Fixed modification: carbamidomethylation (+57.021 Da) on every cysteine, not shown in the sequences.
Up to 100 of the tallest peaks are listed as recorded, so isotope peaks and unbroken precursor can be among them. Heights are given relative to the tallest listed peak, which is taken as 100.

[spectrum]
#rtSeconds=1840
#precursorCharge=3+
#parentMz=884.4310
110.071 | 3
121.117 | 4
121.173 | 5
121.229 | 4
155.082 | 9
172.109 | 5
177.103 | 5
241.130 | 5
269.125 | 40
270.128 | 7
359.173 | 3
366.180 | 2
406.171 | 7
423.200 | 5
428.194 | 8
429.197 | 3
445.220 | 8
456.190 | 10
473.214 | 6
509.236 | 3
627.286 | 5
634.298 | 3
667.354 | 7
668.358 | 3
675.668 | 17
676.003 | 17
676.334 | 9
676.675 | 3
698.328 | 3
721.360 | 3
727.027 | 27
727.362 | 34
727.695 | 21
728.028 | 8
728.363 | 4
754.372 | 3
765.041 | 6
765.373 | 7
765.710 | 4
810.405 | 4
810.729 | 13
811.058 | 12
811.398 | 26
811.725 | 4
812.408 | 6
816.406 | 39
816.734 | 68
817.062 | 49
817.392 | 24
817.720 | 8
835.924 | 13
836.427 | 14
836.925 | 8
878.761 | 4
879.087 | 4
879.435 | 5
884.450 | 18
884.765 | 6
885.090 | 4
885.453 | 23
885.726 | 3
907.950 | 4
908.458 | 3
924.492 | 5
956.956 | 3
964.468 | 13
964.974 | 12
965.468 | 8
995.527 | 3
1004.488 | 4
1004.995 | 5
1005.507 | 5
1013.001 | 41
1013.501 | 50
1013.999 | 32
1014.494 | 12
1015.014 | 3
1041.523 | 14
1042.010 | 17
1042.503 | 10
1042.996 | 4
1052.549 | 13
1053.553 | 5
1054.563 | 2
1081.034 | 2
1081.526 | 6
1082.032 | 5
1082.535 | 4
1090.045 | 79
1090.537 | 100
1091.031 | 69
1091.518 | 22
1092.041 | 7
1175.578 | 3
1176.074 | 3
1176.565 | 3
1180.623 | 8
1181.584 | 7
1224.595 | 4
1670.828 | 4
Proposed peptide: GFPGNPGPP[Oxidation]GSPGAAGHQGAIGSP[Oxidation]GPAGPR
Confidence in the match: likely, 65%
Precursor neutral mass: 2650.271 Da
Ion assignments: 110.071 immonium H, 155.082 internal-PG, 177.103 a(2), 269.125 internal-PGN, 270.128 internal-PGN M+1, 359.173 b(4), 366.180 internal-PGNP, 423.200 internal-PGNPG, 445.220 a(5), 456.190 b(5)-NH3, 473.214 b(5), 509.236 internal-PGPP[Oxidation]GS, 627.286 b(7), 667.354 y(7), 668.358 y(7) M+1, 754.372 y(8), 811.398 y(9), 812.408 y(9) M+1, 835.924 y(19)^2, 836.427 y(19)^2 M+1, 836.925 y(19)^2 M+2, 878.761 precursor-NH3^3, 879.435 y(20)^2, 907.950 y(21)^2, 908.458 y(21)^2 M+1, 924.492 y(10), 964.468 y(22)^2, 964.974 y(22)^2 M+1, 965.468 y(22)^2 M+2, 995.527 y(11), 1004.488 y(23)-NH3^2, 1004.995 y(23)-NH3^2 M+1, 1013.001 y(23)^2, 1013.501 y(23)^2 M+1, 1013.999 y(23)^2 M+2, 1014.494 y(23)^2 M+3, 1041.523 y(24)^2, 1052.549 y(12), 1053.553 y(12) M+1, 1054.563 y(12) M+2, 1081.034 y(25)-H2O^2, 1081.526 y(25)-NH3^2, 1082.032 y(25)-NH3^2 M+1, 1082.535 y(25)-NH3^2 M+2, 1090.045 y(25)^2, 1090.537 y(25)^2 M+1, 1091.031 y(25)^2 M+2, 1175.578 y(27)^2, 1176.074 y(27)^2 M+1, 1176.565 y(27)^2 M+2, 1180.623 y(13), 1670.828 y(19)

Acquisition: Species: Mus musculus. Protein digestion was performed with trypsin. Peptides were fragmented with HCD and the spectra were recorded on Orbitrap Exploris 480.